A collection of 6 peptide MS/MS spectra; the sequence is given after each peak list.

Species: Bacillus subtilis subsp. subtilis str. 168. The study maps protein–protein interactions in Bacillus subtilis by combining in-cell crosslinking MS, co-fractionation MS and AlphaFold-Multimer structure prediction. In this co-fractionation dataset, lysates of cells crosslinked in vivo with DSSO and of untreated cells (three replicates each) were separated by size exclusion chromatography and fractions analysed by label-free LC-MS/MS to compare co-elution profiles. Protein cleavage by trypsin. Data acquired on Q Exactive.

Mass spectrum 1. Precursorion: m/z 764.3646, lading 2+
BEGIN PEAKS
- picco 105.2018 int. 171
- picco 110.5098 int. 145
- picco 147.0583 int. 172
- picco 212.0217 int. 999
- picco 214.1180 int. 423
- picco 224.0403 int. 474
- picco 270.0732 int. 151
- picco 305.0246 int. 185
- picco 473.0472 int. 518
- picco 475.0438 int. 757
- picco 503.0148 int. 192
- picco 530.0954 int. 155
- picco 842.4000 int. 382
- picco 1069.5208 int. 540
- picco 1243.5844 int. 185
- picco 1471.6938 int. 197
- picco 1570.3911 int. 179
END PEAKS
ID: GGVAC[+71.0371]GGLTYSSTAGR (0.90)
Interpreted peaks: 842.4000 -> y8; 1069.5208 -> y11 +GGL; 1243.5844 -> y12 +C[+71.0371]; 214.1180 -> b3 +GGV

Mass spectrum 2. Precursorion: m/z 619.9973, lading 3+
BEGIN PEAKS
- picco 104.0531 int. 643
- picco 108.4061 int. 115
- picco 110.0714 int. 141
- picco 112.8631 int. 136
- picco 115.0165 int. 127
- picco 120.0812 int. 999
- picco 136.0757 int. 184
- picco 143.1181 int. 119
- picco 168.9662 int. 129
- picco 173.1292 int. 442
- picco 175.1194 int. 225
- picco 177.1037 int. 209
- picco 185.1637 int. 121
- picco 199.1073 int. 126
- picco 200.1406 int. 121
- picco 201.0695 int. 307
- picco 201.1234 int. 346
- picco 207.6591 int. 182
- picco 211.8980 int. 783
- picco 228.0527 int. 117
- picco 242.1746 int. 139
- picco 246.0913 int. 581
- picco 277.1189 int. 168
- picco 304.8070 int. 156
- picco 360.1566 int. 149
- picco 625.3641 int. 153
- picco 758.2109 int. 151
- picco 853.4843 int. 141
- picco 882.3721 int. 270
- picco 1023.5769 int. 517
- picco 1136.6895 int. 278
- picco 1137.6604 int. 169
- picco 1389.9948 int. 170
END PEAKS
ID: MNFETVIGLEVHVELK (0.90)
Monoisotopic mass: 1856.9706 Da; Protein match: Aspartyl/glutamyl-tRNA(Asn/Gln) amidotransferase subunit B (gatB, O30509); Residues whose order the peaks leave open: M1-N2, F3-V6, G8-L9, E10-V11, H12-K16
Interpreted peaks: 625.3641 -> y5; 853.4843 -> y7 +EV; 1023.5769 -> y9 +GL; 1136.6895 -> y10 +I; 246.0913 -> b2 +MN; 173.1292 -> internal TV-28; 201.1234 -> internal TV; 277.1189 -> internal FE; 104.0531 -> M immonium; 110.0714 -> H immonium; 120.0812 -> F immonium

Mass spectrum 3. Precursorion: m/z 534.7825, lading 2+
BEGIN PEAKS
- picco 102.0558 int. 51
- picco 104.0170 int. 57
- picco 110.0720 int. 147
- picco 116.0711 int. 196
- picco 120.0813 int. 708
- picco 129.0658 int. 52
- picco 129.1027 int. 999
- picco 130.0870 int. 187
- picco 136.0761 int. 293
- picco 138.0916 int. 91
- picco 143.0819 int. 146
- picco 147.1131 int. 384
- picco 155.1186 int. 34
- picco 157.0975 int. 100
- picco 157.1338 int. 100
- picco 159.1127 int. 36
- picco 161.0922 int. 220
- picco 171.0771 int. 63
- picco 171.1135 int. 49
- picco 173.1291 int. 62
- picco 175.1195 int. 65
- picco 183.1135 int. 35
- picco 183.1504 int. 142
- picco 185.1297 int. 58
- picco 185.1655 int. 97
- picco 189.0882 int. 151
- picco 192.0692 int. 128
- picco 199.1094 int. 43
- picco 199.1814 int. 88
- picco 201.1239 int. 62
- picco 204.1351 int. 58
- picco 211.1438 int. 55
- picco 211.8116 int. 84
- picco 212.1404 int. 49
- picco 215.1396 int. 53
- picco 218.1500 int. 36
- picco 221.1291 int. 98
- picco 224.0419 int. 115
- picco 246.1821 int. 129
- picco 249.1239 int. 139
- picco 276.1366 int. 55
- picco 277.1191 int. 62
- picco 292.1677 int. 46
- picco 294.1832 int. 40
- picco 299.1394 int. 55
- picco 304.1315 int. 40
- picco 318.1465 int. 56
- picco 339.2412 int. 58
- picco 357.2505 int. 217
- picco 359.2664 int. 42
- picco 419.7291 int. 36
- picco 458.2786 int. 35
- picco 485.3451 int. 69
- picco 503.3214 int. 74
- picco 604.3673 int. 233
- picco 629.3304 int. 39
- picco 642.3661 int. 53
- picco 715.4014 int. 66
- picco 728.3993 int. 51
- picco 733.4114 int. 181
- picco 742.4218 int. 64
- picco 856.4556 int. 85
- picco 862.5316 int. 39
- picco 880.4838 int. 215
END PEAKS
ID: STFETGSIVK (0.99)
Monoisotopic mass: 1067.5499 Da; Protein match: Kinase-associated lipoprotein B (kapB, Q08429); Residues whose order the peaks leave open: S1-T2, G6-S7
Interpreted peaks: 147.1131 -> y1 +K; 246.1821 -> y2 +V; 359.2664 -> y3 +I; 503.3214 -> y5 +GS; 604.3673 -> y6 +T; 733.4114 -> y7 +E; 880.4838 -> y8 +F; 189.0882 -> b2 +ST; 129.1027 -> y1-18; 130.0870 -> y1-17; 715.4014 -> y7-18; 171.0771 -> b2-18; 318.1465 -> b3-18; 161.0922 -> a2; 102.0558 -> E immonium; 120.0813 -> F immonium

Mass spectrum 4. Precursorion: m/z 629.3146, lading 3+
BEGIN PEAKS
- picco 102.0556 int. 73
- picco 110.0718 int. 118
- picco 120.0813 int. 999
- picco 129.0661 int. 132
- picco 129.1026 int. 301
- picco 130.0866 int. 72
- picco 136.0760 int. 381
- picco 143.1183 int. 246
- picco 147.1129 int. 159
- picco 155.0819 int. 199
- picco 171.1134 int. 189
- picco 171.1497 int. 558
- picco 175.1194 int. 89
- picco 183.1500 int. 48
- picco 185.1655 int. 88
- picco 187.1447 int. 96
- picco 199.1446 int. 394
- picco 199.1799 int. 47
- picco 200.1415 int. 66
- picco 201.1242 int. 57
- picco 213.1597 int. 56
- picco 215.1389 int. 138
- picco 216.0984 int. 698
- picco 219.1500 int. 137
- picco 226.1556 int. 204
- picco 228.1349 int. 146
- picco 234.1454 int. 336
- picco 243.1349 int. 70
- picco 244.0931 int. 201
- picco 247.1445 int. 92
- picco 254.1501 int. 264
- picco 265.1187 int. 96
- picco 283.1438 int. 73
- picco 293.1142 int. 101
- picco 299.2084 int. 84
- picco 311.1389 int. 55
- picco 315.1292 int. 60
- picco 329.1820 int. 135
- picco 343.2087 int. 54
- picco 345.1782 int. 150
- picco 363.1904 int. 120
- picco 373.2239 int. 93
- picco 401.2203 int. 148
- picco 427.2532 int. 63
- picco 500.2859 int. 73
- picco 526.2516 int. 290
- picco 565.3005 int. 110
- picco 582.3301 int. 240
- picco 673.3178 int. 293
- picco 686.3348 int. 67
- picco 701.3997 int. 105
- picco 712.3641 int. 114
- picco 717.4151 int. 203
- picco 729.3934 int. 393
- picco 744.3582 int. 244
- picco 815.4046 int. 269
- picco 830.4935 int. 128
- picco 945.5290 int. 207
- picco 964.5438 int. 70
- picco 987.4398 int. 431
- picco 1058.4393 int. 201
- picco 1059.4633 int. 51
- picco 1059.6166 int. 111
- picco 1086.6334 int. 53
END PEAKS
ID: TNLPGVFVAGDAAFYESK (0.99)
Monoisotopic mass: 1884.9258 Da; Protein match: Ferredoxin--NADP reductase 1 (ycgT, O31475); Residues whose order the peaks leave open: T1-N2, P4-V6, V8-A9, G10-D11
Interpreted peaks: 147.1129 -> y1 +K; 234.1454 -> y2 +S; 363.1904 -> y3 +E; 526.2516 -> y4 +Y; 673.3178 -> y5 +F; 744.3582 -> y6 +A; 815.4046 -> y7 +A; 987.4398 -> y9 +GD; 216.0984 -> b2 +TN; 329.1820 -> b3 +L; 582.3301 -> b6 +PGV; 729.3934 -> b7 +F; 129.1026 -> y1-18; 130.0866 -> y1-17; 345.1782 -> y3-18; 565.3005 -> b6-17; 712.3641 -> b7-17; 701.3997 -> a7; 129.0661 -> internal AG; 143.1183 -> internal VA-28; 155.0819 -> internal PG; 171.1134 -> internal VA; 200.1415 -> internal NL-28; 219.1500 -> internal VF-28; 228.1349 -> internal NL; 244.0931 -> internal AGD; 247.1445 -> internal VF; 254.1501 -> internal PGV; 265.1187 -> internal YE-28; 283.1438 -> internal FY-28; 293.1142 -> internal YE; 311.1389 -> internal FY; 315.1292 -> internal AGDA; 401.2203 -> internal PGVF; 500.2859 -> internal PGVFV; 102.0556 -> E immonium; 120.0813 -> F immonium; 136.0760 -> Y immonium

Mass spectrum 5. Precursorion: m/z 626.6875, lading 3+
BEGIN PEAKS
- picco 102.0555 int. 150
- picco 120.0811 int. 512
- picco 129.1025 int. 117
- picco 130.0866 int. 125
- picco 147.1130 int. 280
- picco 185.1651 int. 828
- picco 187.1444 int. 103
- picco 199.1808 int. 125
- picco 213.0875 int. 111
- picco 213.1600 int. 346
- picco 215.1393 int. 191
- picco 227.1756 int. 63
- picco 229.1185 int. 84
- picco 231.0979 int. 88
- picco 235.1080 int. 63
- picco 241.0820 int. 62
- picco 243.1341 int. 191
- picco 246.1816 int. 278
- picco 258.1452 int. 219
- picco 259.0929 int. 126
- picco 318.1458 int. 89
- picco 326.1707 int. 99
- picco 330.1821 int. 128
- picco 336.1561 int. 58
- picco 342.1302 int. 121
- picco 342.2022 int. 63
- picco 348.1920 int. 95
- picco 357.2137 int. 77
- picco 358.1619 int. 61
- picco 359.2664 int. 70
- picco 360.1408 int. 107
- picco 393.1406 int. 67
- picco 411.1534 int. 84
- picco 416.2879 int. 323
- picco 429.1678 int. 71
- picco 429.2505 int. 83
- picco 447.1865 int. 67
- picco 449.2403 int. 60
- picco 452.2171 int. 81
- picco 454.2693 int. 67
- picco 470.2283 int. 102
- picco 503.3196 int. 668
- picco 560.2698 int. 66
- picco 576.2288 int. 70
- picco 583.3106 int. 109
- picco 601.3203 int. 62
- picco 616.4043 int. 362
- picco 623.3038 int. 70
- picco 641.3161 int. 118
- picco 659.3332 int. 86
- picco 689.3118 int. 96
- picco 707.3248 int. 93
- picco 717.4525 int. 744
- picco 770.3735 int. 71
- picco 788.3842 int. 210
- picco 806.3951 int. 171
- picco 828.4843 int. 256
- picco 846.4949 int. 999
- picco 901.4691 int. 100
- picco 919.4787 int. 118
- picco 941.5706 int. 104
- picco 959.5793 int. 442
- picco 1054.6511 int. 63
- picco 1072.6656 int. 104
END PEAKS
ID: LVEETSFLIETLSGLVK (0.99)
Monoisotopic mass: 1877.0397 Da; Protein match: Diaminopimelate epimerase (dapF, O32114); Residues whose order the peaks leave open: L1-V2, E4-F7
Interpreted peaks: 147.1130 -> y1 +K; 246.1816 -> y2 +V; 359.2664 -> y3 +L; 416.2879 -> y4 +G; 503.3196 -> y5 +S; 616.4043 -> y6 +L; 717.4525 -> y7 +T; 846.4949 -> y8 +E; 959.5793 -> y9 +I; 1072.6656 -> y10 +L; 213.1600 -> b2 +LV; 342.2022 -> b3 +E; 806.3951 -> b7; 919.4787 -> b8 +L; 129.1025 -> y1-18; 130.0866 -> y1-17; 828.4843 -> y8-18; 941.5706 -> y9-18; 1054.6511 -> y10-18; 641.3161 -> b6-18; 788.3842 -> b7-18; 901.4691 -> b8-18; 185.1651 -> a2; 187.1444 -> internal TL-28; 199.1808 -> internal LI-28; 213.0875 -> internal ET-18; 215.1393 -> internal TL; 227.1756 -> internal LI; 229.1185 -> internal VE; 231.0979 -> internal ET; 235.1080 -> internal SF; 241.0820 -> internal EE-18; 243.1341 -> internal IE; 258.1452 -> internal LSG; 259.0929 -> internal EE; 318.1458 -> internal TSF-18; 330.1821 -> internal SFL-18; 336.1561 -> internal TSF; 342.1302 -> internal EET-18; 348.1920 -> internal SFL; 357.2137 -> internal SGLV; 358.1619 -> internal VEE; 360.1408 -> internal EET; 449.2403 -> internal TSFL; 102.0555 -> E immonium; 120.0811 -> F immonium

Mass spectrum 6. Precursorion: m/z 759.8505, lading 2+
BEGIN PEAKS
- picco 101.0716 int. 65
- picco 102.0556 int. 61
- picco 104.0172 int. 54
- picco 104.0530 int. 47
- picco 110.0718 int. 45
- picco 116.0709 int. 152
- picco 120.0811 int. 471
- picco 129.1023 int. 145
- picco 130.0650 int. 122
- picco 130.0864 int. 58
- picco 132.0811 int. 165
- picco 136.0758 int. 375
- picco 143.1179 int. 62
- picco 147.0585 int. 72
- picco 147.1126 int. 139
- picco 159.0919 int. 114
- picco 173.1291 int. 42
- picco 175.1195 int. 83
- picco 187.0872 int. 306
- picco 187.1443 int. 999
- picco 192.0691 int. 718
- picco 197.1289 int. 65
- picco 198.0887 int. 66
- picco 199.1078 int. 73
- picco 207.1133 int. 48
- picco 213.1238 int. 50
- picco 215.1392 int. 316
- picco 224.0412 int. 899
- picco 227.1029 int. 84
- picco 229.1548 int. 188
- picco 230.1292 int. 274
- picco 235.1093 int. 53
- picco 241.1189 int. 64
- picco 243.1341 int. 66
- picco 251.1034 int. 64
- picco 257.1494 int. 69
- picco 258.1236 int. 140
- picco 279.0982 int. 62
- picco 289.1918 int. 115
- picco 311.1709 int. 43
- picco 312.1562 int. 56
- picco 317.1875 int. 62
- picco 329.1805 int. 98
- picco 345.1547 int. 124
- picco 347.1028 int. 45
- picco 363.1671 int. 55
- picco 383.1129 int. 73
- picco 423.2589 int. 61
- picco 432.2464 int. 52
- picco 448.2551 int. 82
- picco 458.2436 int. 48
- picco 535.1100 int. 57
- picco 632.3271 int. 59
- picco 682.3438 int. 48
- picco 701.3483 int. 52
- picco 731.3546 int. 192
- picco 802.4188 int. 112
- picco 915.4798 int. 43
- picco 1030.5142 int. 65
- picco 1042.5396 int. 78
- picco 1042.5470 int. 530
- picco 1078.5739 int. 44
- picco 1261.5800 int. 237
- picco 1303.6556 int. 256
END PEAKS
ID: AWGC[+71.0371]DLTYDYIK (0.90)
Protein match: Arginine biosynthesis bifunctional protein ArgJ (argJ, P36843)
Interpreted peaks: 147.1126 -> y1 +K; 423.2589 -> y3 +YI; 701.3483 -> y5 +YD; 915.4798 -> y7 +LT; 458.2436 -> y7^2+; 1030.5142 -> y8 +D; 1261.5800 -> y10 +GC[+71.0371]; 258.1236 -> b2 +AW; 129.1023 -> y1-18; 130.0864 -> y1-17; 230.1292 -> a2; 136.0758 -> Y immonium; 159.0919 -> W immonium